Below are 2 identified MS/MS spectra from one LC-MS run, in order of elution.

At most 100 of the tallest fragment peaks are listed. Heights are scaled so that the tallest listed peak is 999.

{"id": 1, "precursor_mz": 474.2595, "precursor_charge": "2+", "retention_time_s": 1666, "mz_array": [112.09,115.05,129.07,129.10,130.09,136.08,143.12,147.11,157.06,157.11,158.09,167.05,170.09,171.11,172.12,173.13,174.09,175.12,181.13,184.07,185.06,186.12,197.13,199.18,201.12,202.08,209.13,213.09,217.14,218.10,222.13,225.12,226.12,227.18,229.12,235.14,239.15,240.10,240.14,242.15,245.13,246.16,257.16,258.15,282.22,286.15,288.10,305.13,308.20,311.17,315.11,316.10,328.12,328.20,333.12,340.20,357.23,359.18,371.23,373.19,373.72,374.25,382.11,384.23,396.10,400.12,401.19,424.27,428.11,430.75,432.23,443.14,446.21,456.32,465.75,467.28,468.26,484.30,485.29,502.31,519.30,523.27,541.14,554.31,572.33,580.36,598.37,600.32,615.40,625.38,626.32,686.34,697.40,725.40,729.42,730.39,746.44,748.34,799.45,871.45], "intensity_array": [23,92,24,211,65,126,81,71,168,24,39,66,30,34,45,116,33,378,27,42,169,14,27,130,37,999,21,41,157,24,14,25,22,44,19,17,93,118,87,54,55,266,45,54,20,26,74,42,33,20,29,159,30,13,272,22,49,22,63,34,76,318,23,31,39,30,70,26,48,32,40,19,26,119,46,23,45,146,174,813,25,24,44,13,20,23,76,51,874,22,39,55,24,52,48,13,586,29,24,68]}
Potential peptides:
1. SNMLQKAR (confidence 0.99)
Calculated mass: 946.5018 Da | Matched intensity: 65% | Precursor neutral mass: 946.504 Da
Identified fragments:
mz,ion
175.12,y1
246.16,y2
374.25,y3
502.31,y4
615.40,y5
308.20,y5 2+
746.44,y6
373.72,y6 2+
430.75,y7 2+
202.08,b2
333.12,b3
446.21,b4
157.11,y1-H2O
158.09,y1-NH3
357.23,y3-NH3
484.30,y4-H2O
485.29,y4-NH3
598.37,y5-NH3
729.42,y6-NH3
184.07,b2-H2O
185.06,b2-NH3
315.11,b3-H2O
316.10,b3-NH3
174.09,a2
305.13,a3
465.75,p-NH3 2+
217.14,internal ML-CO
242.15,internal LQ
245.13,internal ML
257.16,internal QK
328.20,internal QKA
359.18,internal NML
373.19,internal MLQ
112.09,immonium R-NH3

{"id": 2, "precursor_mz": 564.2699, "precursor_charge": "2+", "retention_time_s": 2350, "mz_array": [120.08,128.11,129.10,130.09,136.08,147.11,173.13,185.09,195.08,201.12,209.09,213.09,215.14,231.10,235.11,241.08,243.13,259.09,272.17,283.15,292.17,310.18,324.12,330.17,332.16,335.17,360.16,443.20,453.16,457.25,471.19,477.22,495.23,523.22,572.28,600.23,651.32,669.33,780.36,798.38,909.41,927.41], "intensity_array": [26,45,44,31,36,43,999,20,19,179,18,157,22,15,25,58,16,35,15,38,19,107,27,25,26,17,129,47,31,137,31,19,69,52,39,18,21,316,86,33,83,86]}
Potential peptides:
1. SLEEPDFYK (confidence 0.99)
Calculated mass: 1126.5183 Da | Matched intensity: 87% | Precursor neutral mass: 1126.525 Da
Identified fragments:
mz,ion
147.11,y1
310.18,y2
457.25,y3
572.28,y4
669.33,y5
335.17,y5 2+
798.38,y6
927.41,y7
201.12,b2
330.17,b3
129.10,y1-H2O
130.09,y1-NH3
292.17,y2-H2O
651.32,y5-H2O
780.36,y6-H2O
909.41,y7-H2O
173.13,a2
185.09,internal PD-CO
213.09,internal PD
215.14,internal LE-CO
231.10,internal EE-CO
241.08,internal EE-H2O
243.13,internal LE
259.09,internal EE
360.16,internal PDF
523.22,internal PDFY
120.08,immonium F
136.08,immonium Y

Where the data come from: Sample species: Homo sapiens. Fragmentation type: HCD.